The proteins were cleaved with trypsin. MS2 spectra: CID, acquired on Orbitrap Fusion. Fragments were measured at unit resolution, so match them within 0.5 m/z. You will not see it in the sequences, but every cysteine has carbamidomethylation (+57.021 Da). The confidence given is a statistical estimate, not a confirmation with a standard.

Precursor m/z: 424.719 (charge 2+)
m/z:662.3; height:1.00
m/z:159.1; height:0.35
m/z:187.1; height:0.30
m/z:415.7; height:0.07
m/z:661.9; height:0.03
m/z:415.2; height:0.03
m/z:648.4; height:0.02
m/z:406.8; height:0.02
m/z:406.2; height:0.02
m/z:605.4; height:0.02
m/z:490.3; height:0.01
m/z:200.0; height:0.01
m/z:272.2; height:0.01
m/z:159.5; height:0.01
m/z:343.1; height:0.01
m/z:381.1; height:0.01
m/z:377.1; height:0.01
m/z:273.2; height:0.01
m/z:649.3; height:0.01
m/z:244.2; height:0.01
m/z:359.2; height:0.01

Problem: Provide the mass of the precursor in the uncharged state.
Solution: 847.423 Da, where the mass equals 2 times (m/z − 1.00728).

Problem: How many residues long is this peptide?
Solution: Residue count: 8.

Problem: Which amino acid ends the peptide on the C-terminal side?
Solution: That is lysine (K).

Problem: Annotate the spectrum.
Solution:
662.3  y6
187.1  b2
159.1  a2
415.7  prec-18^2+

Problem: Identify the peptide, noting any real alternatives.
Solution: SVGDLTEK
Confidence: secure